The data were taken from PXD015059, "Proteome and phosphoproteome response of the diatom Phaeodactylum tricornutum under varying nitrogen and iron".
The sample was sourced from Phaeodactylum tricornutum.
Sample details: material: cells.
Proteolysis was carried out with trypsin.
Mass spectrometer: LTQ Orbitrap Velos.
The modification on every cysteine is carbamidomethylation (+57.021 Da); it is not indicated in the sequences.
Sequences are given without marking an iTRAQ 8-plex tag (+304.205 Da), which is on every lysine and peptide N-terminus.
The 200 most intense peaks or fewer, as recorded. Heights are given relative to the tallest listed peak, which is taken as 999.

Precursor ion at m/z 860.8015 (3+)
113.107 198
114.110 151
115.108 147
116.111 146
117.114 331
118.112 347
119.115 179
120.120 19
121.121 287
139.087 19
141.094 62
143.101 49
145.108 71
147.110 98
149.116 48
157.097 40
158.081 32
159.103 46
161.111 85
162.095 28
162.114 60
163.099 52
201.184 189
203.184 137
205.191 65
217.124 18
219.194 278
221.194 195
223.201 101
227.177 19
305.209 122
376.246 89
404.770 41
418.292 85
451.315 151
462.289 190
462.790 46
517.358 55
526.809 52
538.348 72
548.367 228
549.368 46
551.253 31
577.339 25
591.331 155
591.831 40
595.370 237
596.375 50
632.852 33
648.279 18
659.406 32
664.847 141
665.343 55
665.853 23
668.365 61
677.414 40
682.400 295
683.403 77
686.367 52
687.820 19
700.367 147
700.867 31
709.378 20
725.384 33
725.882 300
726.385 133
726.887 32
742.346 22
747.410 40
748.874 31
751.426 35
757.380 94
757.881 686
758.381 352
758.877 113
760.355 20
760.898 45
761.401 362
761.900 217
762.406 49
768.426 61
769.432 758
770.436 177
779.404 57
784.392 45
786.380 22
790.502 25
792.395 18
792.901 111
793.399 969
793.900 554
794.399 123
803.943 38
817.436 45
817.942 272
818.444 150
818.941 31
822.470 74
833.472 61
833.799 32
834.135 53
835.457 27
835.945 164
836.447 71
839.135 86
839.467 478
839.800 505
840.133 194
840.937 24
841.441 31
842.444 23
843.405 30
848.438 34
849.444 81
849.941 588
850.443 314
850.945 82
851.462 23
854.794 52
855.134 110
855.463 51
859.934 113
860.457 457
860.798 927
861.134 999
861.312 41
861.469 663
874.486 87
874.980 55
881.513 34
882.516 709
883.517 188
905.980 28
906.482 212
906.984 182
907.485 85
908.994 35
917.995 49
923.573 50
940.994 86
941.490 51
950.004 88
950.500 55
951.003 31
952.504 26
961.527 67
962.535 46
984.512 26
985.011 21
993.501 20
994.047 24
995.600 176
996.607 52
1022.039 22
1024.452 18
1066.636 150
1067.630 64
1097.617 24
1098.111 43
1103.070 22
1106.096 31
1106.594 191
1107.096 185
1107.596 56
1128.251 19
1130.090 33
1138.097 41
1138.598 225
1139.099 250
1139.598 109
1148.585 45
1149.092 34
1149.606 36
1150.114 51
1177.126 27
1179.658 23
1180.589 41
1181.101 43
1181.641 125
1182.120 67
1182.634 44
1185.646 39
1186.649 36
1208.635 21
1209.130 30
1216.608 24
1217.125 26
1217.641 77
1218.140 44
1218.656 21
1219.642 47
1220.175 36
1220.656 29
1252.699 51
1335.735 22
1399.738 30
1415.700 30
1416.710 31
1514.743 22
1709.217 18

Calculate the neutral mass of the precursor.
2579.383 Da. Working: subtract the proton mass 1.00728 from the m/z, then multiply by 3.

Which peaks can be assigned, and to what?
861.134 → precursor^3 M+1
793.399 → b9^2
860.798 → precursor^3
769.432 → y5
882.516 → y6
757.881 → b8^2
861.469 → precursor^3 M+2
849.941 → b10^2
793.900 → b9^2 M+1
839.800 → precursor-CH4SO^3 M+1
839.467 → precursor-CH4SO^3
758.381 → b8^2 M+1
118.112 → reporter ion
117.114 → reporter ion
850.443 → b10^2 M+1
682.400 → y4
121.121 → reporter ion
595.370 → y3
906.482 → b11^2
113.107 → reporter ion
840.133 → precursor-CH4SO^3 M+2
462.289 → b3^2
883.517 → y6 M+1
906.984 → b11^2 M+1
119.115 → reporter ion
770.436 → y5 M+1
995.600 → y7
591.331 → b5^2
114.110 → reporter ion
451.315 → y1
1066.636 → y8
700.367 → b7^2
115.108 → reporter ion
116.111 → reporter ion
664.847 → b6^2
794.399 → b9^2 M+2
305.209 → cleaved tag
758.877 → b8^2 M+2
855.134 → precursor-H2O^3 M+1
376.246 → b1
950.004 → b12^2
940.994 → b12-H2O^2
907.485 → b11^2 M+2
850.945 → b10^2 M+2
683.403 → y4 M+1
538.348 → y2
1067.630 → y8 M+1
665.343 → b6^2 M+1
950.500 → b12^2 M+1
996.607 → y7 M+1
854.794 → precursor-H2O^3
526.809 → b4^2
941.490 → b12-H2O^2 M+1
1252.699 → y10
855.463 → precursor-H2O^3 M+2
923.573 → b3
596.375 → y3 M+1
462.790 → b3^2 M+1
784.392 → b9-H2O^2
591.831 → b5^2 M+1
751.426 → y5-H2O
700.867 → b7^2 M+1
951.003 → b12^2 M+2
748.874 → b8-H2O^2
841.441 → b10-H2O^2 M+1
1399.738 → b7
984.512 → b13-H2O^2
840.937 → b10-H2O^2
1335.735 → y11-CH4SO
1103.070 → y15^2
1514.743 → b8
985.011 → b13-H2O^2 M+1
120.120 → reporter ion

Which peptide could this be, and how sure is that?
AKDEEM[Oxidation]ADAILSSGSK
Posterior probability: 99%
Other candidates: none in contention